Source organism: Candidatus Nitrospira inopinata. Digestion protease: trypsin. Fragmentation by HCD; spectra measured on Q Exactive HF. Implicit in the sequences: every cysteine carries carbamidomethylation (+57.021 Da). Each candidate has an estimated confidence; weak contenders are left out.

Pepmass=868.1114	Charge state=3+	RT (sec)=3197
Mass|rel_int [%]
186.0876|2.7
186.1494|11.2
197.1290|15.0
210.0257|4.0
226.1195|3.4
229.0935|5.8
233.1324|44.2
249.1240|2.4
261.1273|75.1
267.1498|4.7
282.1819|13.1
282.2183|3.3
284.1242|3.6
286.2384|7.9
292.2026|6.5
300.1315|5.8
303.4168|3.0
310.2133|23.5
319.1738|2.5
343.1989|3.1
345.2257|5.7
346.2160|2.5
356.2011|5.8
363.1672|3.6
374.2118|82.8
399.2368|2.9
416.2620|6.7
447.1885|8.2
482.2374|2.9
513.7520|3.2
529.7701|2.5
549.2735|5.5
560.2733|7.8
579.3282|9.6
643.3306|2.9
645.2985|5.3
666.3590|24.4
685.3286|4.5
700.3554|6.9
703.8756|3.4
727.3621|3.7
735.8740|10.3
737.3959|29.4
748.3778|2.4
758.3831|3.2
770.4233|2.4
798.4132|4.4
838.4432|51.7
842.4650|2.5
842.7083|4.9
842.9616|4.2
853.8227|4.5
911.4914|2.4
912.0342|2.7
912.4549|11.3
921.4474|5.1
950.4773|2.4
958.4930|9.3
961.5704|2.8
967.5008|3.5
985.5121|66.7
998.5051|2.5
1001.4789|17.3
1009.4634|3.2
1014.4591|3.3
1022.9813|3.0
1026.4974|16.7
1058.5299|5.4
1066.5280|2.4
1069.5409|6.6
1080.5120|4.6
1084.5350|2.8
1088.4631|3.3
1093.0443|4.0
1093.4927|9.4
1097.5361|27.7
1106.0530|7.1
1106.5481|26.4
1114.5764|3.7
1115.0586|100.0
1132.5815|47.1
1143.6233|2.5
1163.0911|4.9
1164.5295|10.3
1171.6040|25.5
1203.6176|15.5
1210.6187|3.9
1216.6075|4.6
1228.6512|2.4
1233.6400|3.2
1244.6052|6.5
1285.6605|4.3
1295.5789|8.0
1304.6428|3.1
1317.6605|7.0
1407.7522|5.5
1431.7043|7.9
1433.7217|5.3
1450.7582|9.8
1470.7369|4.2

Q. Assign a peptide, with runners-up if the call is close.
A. M[+15.9949]LLPTDRNTLNNAFFTASYAGLR (0.99)

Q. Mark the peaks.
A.
mz,ion
186.0876,int NA
197.1290,b2-CH4SO
229.0935,int NN
233.1324,a2
249.1240,int FT
261.1273,b2
300.1315,int NNA
310.2133,b3-CH4SO
345.2257,y3
346.2160,a3
356.2011,b3-H2O
374.2118,b3
399.2368,y4-NH3
416.2620,y4
529.7701,b9++
579.3282,y5
643.3306,b11++
666.3590,y6
685.3286,int PTDRNT
700.3554,b12++
727.3621,b13-NH3++
735.8740,b13++
737.3959,y7
838.4432,y8
958.4930,y17++
967.5008,y9-H2O
985.5121,y9
1058.5299,b9
1066.5280,y19++
1106.0530,y20-H2O++
1106.5481,y20-NH3++
1114.5764,y10-H2O
1115.0586,y20++
1132.5815,y10
1163.0911,y21-NH3++
1203.6176,y11
1285.6605,b11
1317.6605,y12
1431.7043,y13
1470.7369,b13